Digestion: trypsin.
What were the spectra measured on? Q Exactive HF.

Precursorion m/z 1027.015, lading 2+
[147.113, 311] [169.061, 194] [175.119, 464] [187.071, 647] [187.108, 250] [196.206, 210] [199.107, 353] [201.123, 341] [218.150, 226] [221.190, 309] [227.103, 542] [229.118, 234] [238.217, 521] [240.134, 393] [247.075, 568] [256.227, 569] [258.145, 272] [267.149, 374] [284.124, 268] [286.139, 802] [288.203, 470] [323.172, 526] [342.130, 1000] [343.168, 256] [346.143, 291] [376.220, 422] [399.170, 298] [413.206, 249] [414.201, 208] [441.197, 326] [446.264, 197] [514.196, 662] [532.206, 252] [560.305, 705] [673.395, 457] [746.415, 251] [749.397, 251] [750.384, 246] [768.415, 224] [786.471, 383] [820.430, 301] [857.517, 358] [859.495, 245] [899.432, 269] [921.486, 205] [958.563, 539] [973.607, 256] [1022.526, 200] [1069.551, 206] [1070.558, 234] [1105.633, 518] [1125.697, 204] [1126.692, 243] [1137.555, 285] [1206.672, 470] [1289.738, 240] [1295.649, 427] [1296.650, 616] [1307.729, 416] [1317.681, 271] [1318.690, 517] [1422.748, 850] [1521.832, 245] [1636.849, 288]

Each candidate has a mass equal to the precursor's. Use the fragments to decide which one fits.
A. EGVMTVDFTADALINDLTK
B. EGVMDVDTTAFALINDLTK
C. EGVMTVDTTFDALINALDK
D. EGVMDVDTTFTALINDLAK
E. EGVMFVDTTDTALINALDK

D
Matches among the b and y ions: 5 for A, 10 for B, 10 for C, 17 for D and 10 for E.

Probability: 0.99
Fragment matches: y1+ (147.113); b2-H2O+ (169.061); b2+ (187.071); y2-NH3+ (201.123); y2+ (218.150); a3+ (258.145); b3+ (286.139); internal VMD (346.143); b4-H2O+ (399.170); internal NDLA (414.201); y4+ (446.264); b5-H2O+ (514.196); b5+ (532.206); y5+ (560.305); y6+ (673.395); y7+ (786.471); y8+ (857.517); y9+ (958.563); y10+ (1105.633); y11+ (1206.672); y12+ (1307.729); y13+ (1422.748); y14+ (1521.832); y15+ (1636.849)